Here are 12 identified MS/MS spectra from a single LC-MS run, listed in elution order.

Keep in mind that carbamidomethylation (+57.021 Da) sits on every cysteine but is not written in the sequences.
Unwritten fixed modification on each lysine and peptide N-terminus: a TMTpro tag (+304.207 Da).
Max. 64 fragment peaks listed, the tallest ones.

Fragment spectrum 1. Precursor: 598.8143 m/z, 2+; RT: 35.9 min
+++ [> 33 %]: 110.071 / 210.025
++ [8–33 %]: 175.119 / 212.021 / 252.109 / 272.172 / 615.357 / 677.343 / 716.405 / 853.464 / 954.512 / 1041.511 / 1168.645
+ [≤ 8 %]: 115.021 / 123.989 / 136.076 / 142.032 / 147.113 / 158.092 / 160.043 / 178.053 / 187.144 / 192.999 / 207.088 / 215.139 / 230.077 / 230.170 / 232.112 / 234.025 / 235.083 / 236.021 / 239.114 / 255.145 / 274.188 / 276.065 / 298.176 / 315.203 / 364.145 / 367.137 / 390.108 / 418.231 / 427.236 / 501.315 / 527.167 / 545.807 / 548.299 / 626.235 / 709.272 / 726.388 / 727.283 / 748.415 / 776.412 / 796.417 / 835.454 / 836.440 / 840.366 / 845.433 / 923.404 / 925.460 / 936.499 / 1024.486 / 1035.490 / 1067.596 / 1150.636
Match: QAYEEPR
Estimated probability: 90%
PTMs: only the fixed ones
Share of listed intensity explained: 9%
Fragment matches: 136.076 (imm. Y), 158.092 (y1-NH3), 175.119 (y1), 255.145 (y2-NH3), 272.172 (y2), 796.417 (b4), 925.460 (b5)

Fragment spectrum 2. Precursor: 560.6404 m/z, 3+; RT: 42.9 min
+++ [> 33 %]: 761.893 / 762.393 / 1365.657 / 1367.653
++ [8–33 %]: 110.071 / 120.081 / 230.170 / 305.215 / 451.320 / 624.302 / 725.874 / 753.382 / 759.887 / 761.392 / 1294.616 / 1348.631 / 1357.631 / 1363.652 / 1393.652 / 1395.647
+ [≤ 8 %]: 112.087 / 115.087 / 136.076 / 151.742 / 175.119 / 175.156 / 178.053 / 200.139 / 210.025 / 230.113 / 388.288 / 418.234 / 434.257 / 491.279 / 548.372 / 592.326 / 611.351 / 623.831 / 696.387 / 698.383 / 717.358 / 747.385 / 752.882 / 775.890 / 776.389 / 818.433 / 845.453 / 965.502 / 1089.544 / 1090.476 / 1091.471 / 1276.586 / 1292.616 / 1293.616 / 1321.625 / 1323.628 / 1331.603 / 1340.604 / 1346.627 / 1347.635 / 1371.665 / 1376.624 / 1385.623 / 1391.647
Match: EGTSRFSCK
Estimated probability: 90%
PTMs: only the fixed ones
Share of listed intensity explained: 13%
Fragment matches: 112.087 (imm. R-NH3), 120.081 (imm. F), 305.215 (tag ion), 418.234 (b5 2+), 434.257 (b1), 451.320 (y1), 491.279 (b2), 592.326 (b3), 611.351 (y2), 623.831 (y8 2+), 698.383 (y3), 818.433 (b5-NH3), 845.453 (y4), 965.502 (b6-NH3)

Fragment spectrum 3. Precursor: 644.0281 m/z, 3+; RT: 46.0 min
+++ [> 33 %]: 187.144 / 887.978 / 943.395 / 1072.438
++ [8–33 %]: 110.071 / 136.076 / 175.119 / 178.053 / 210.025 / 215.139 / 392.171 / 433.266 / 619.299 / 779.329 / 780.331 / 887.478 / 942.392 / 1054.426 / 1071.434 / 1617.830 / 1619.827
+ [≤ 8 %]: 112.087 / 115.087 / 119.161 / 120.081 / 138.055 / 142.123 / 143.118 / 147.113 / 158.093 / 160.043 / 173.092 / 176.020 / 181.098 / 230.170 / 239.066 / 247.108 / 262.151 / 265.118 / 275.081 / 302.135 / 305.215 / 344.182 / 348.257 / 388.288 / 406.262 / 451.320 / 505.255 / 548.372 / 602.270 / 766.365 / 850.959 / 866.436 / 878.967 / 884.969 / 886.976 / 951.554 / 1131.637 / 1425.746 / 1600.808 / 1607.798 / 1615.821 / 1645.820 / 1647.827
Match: TVCSNINETKR
Estimated probability: 90%
PTMs: only the fixed ones
Share of listed intensity explained: 6%
Fragment matches: 112.087 (imm. R-NH3), 158.093 (y1-NH3), 175.119 (y1), 305.215 (tag ion), 406.262 (b1), 866.436 (b5), 951.554 (y5), 1425.746 (y9)

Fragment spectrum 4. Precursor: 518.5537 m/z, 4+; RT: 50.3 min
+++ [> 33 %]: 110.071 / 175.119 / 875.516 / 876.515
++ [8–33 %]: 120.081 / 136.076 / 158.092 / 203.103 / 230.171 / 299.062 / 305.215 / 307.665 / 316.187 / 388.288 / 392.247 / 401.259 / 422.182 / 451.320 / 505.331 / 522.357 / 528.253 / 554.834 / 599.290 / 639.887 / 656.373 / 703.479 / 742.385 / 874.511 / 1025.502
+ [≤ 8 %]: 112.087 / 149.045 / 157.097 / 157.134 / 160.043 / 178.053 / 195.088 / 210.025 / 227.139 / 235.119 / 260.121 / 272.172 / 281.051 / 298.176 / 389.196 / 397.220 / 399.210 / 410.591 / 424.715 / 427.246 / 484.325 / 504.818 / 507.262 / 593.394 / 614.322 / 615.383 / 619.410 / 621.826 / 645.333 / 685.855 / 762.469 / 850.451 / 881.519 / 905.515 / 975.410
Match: GKEGQLGHGDVLPR
Estimated probability: 99%
PTMs: only the fixed ones
Share of listed intensity explained: 29%
Fragment matches: 110.071 (imm. H), 112.087 (imm. R-NH3), 158.092 (y1-NH3), 175.119 (y1), 272.172 (y2), 305.215 (tag ion), 397.220 (y7 2+), 484.325 (y4), 554.834 (b5 2+), 639.887 (b7 2+), 656.373 (y6), 850.451 (y8)

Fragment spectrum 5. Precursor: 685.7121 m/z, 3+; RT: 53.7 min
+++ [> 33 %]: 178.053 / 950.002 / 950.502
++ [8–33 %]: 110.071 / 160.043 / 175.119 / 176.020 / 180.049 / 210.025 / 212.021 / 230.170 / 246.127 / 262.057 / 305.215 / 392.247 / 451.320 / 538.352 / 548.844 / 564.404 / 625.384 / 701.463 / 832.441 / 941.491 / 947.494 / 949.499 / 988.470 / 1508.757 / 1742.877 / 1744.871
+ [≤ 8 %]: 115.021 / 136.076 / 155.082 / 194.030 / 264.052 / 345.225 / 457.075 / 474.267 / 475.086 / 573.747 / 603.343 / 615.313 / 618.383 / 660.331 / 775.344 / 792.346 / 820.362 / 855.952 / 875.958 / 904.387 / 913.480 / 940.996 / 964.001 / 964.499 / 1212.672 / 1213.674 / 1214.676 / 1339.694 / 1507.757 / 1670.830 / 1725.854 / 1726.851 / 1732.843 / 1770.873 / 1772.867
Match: SPNLSKCGEELGR
Estimated probability: 90%
PTMs: only the fixed ones
Share of listed intensity explained: 13%
Fragment matches: 175.119 (y1), 305.215 (tag ion), 345.225 (y3), 392.247 (b1), 474.267 (y4), 603.343 (b3), 618.383 (b6 2+), 660.331 (y6), 820.362 (y7), 832.441 (y12 2+), 855.952 (b10 2+), 940.996 (b12 2+), 1339.694 (y9)

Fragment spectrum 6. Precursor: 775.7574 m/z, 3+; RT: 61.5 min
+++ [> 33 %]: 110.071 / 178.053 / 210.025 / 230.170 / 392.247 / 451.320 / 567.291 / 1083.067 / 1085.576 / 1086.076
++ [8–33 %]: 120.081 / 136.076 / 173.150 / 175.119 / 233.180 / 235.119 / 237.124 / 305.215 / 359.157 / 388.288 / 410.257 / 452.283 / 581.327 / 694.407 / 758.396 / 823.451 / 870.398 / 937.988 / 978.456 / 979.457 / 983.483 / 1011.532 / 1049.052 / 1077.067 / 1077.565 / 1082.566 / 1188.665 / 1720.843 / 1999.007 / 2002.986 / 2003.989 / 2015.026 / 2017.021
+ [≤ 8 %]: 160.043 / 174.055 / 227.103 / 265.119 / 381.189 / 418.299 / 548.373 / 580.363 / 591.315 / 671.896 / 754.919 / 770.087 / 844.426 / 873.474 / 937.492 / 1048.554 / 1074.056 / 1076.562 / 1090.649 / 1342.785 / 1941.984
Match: FECEISKENEK
Estimated probability: 99%
PTMs: only the fixed ones
Share of listed intensity explained: 18%
Fragment matches: 120.081 (imm. F), 305.215 (tag ion), 451.320 (y1), 452.283 (b1), 580.363 (y2), 581.327 (b2), 671.896 (y6 2+), 694.407 (y3), 770.087 (parent-NH3 3+), 823.451 (y4), 870.398 (b4), 937.492 (y10 2+), 937.988 (y10 2+ isotope), 983.483 (b5), 1342.785 (y6)

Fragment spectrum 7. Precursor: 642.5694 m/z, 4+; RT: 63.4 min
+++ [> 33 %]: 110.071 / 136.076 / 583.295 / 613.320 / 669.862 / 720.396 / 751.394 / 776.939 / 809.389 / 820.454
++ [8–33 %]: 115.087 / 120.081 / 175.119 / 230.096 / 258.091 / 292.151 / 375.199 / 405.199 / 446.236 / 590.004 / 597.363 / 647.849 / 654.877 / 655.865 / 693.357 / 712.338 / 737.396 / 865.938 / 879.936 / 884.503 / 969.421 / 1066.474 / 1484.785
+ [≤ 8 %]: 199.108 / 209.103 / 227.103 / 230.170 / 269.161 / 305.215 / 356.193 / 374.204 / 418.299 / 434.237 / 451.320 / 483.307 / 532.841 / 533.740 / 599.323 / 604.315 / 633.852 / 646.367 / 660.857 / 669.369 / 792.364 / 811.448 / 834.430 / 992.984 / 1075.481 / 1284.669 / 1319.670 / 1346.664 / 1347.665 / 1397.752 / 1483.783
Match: ICDGFRATIYPCPEHAAER
Estimated probability: 99%
PTMs: only the fixed ones
Share of listed intensity explained: 63%
Fragment matches: 110.071 (imm. H), 120.081 (imm. F), 136.076 (imm. Y), 175.119 (y1), 199.108 (int. PE-CO), 209.103 (int. HA), 227.103 (int. PE), 230.096 (int. PC-CO), 258.091 (int. PC), 292.151 (y5 2+), 305.215 (tag ion), 375.199 (y3), 405.199 (y7 2+), 418.299 (b1), 446.236 (y4), 533.740 (y9 2+), 583.295 (y5), 604.315 (b8-H2O 2+), 613.320 (b8 2+), 660.857 (b9-H2O 2+), 669.862 (b9 2+), 693.357 (b3), 712.338 (y6), 751.394 (b10 2+), 792.364 (y7-NH3), 809.389 (y7), 879.936 (b12 2+), 969.421 (y8), 992.984 (b14 2+), 1066.474 (y9), 1075.481 (y18 2+), 1483.783 (b10-H2O)

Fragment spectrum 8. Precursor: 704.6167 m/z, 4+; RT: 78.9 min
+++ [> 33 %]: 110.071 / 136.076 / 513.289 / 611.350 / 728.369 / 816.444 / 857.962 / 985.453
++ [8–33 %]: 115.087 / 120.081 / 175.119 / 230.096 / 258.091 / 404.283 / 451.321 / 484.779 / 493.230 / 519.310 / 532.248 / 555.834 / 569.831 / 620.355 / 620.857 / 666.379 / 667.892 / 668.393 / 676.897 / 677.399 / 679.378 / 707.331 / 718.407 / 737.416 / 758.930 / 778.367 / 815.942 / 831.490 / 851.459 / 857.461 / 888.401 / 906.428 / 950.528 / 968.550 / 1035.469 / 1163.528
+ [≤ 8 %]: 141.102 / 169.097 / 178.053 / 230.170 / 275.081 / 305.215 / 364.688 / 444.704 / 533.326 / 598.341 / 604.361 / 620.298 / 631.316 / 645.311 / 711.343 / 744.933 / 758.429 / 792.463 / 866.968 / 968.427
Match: VEANLHGLTLYDTVPCPVNNER
Estimated probability: 99%
PTMs: only the fixed ones
Share of listed intensity explained: 73%
Fragment matches: 110.071 (imm. H), 136.076 (imm. Y), 175.119 (y1), 230.096 (int. PC-CO), 258.091 (int. PC), 305.215 (tag ion), 364.688 (y6 2+), 404.283 (b1), 444.704 (y7 2+), 484.779 (b6 2+), 493.230 (y8 2+), 513.289 (b7 2+), 532.248 (y4), 533.326 (b2), 569.831 (b8 2+), 604.361 (b3), 611.350 (b9-H2O 2+), 620.355 (b9 2+), 620.857 (b9 2+ isotope), 631.316 (y5), 667.892 (b10-H2O 2+), 668.393 (b10-H2O 2+ isotope), 676.897 (b10 2+), 677.399 (b10 2+ isotope), 711.343 (y6-NH3), 718.407 (b4), 728.369 (y6), 758.429 (b11 2+), 758.930 (b11 2+ isotope), 815.942 (b12 2+), 816.444 (b12 2+ isotope), 831.490 (b5), 857.461 (b13-H2O 2+), 888.401 (y7), 968.427 (y8-NH3), 968.550 (b6), 985.453 (y8)

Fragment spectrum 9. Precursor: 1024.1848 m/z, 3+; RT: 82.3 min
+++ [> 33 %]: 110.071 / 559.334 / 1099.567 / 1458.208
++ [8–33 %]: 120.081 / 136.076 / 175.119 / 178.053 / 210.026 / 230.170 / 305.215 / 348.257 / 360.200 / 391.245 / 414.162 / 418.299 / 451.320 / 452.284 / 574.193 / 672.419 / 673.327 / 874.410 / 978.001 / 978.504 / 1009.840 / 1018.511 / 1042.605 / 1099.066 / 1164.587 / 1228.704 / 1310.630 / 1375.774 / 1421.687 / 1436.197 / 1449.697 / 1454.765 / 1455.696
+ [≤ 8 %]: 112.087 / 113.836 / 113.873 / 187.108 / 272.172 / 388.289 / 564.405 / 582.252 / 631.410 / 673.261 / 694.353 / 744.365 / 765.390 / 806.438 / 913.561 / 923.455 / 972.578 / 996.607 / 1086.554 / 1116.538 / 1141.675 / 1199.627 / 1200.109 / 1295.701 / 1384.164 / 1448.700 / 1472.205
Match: FCFDIETNERPGTITLQAPSEANR
Estimated probability: 90%
PTMs: only the fixed ones
Share of listed intensity explained: 26%
Fragment matches: 112.087 (imm. R-NH3), 120.081 (imm. F), 175.119 (y1), 305.215 (tag ion), 360.200 (y3), 452.284 (b1), 673.327 (y6), 744.365 (y7), 874.410 (b4), 978.001 (y18 2+), 978.504 (y18 2+ isotope), 1018.511 (parent-NH3 3+), 1086.554 (y10), 1099.066 (y20 2+), 1099.567 (y20 2+ isotope), 1116.538 (b6), 1448.700 (b23 2+), 1454.765 (y14)

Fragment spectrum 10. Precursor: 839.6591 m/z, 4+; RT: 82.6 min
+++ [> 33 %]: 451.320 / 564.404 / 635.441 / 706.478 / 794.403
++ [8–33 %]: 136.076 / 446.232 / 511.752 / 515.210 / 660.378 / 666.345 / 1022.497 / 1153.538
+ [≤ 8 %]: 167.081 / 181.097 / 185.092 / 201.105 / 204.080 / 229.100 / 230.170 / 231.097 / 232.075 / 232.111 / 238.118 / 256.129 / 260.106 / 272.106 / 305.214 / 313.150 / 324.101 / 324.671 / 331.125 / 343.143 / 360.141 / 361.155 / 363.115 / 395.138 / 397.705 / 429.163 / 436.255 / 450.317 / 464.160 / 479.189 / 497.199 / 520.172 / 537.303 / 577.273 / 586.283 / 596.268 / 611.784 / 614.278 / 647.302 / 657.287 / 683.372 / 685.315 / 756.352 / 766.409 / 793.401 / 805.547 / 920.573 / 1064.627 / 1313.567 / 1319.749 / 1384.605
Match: MTEQPMMCAYCVTEPSAGSDVAAIK
Estimated probability: 99%
PTMs: only the fixed ones
Share of listed intensity explained: 79%
Fragment matches: 136.076 (imm. Y), 167.081 (int. PS-H2O), 185.092 (int. PS), 201.105 (int. PM-CO), 204.080 (int. CA-CO), 229.100 (int. PM), 231.097 (int. TE), 232.075 (int. CA), 232.111 (int. CV-CO), 238.118 (int. PSA-H2O), 256.129 (int. PSA), 260.106 (int. CV), 305.214 (tag ion), 313.150 (int. PSAG), 324.101 (int. YC), 331.125 (int. AGSD), 343.143 (int. CVT-H2O), 360.141 (int. PMM), 361.155 (int. CVT), 363.115 (int. MCA), 395.138 (int. CAY), 436.255 (b1), 451.320 (y1), 515.210 (int. PSAGSD), 520.172 (int. PMMC), 537.303 (b2), 564.404 (y2), 635.441 (y3), 660.378 (y11 2+), 666.345 (b3), 706.478 (y4), 766.409 (a4), 794.403 (b4), 805.547 (y5), 920.573 (y6), 1022.497 (b6), 1064.627 (y8), 1153.538 (b7), 1313.567 (b8), 1319.749 (y11), 1384.605 (b9)

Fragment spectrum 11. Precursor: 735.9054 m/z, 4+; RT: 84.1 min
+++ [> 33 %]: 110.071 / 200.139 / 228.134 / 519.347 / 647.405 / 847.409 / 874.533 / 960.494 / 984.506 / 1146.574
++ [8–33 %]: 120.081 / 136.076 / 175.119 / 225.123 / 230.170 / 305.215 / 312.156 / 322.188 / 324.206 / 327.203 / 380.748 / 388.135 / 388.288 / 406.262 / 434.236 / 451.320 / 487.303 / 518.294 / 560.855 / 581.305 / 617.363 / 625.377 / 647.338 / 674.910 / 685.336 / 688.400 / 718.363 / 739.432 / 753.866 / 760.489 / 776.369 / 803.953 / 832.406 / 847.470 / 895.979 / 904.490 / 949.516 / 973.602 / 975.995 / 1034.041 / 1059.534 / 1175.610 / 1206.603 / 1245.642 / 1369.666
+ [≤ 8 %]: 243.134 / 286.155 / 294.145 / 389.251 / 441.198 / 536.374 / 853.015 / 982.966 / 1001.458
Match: TIQLNVCNSEEVEKAVETIR
Estimated probability: 99%
PTMs: only the fixed ones
Share of listed intensity explained: 51%
Fragment matches: 175.119 (y1), 200.139 (int. LN-CO), 228.134 (int. LN), 305.215 (tag ion), 327.203 (int. LNV), 389.251 (y3), 406.262 (b1), 518.294 (y4), 519.347 (b2), 560.855 (y7 2+), 617.363 (y5), 625.377 (y8 2+), 647.405 (b3), 674.910 (y9 2+), 688.400 (y6), 739.432 (y10 2+), 760.489 (b4), 803.953 (y11 2+), 847.470 (y12 2+), 874.533 (b5), 895.979 (y13-NH3 2+), 904.490 (y13 2+), 973.602 (b6), 975.995 (y14-NH3 2+), 984.506 (y14 2+), 1034.041 (y15 2+)

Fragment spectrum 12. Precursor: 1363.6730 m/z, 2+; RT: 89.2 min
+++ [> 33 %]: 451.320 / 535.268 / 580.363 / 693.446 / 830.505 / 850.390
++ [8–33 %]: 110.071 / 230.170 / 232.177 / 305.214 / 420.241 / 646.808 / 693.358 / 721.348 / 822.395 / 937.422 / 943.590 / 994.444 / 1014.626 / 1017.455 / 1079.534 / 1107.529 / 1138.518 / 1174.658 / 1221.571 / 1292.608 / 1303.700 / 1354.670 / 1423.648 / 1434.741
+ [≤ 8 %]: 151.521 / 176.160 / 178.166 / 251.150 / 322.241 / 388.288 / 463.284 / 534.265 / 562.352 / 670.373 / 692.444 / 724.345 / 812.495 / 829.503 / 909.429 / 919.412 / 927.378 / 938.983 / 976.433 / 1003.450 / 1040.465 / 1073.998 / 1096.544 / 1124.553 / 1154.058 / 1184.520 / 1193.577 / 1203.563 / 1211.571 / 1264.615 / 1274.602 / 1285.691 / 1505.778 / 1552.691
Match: DDWESGLNAMECALHLEK
Estimated probability: 99%
PTMs: only the fixed ones
Share of listed intensity explained: 89%
Fragment matches: 110.071 (imm. H), 251.150 (int. LH), 305.214 (tag ion), 420.241 (b1), 451.320 (y1), 535.268 (b2), 562.352 (y2-H2O), 580.363 (y2), 693.358 (a3), 693.446 (y3), 721.348 (b3), 812.495 (y4-H2O), 822.395 (a4), 830.505 (y4), 850.390 (b4), 909.429 (a5), 919.412 (b5-H2O), 937.422 (b5), 938.983 (y14 2+), 943.590 (y5), 976.433 (b6-H2O), 994.444 (b6), 1014.626 (y6), 1017.455 (b15 2+), 1073.998 (b16 2+), 1079.534 (a7), 1096.544 (y16 2+), 1107.529 (b7), 1138.518 (b17 2+), 1154.058 (y17 2+), 1174.658 (y7), 1193.577 (a8), 1203.563 (b8-H2O), 1221.571 (b8), 1264.615 (a9), 1274.602 (b9-H2O), 1285.691 (y8-H2O), 1292.608 (b9), 1303.700 (y8), 1354.670 (parent-H2O 2+), 1423.648 (b10), 1434.741 (y9), 1505.778 (y10), 1552.691 (b11)

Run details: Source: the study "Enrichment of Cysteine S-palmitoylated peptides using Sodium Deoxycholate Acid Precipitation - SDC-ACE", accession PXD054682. Organisms in this study: Acyrthosiphon pisum and Mus musculus. Recorded for this sample: material: tissue membrane protein fraction (pooled TMT mix of six tissues); tmt channels: kidney, heart, brain, liver, brown adipose tissue, white adipose tissue (2 replicates each), tissue mixture; extract: SDC-ACE enriched de-palmitoylated peptides; method: TMTpro labelling, high pH RP fractionation, Orbitrap Exploris 480, HCD; fraction: high pH fraction 05. Peptides were generated by digestion with trypsin. Fragmented by HCD.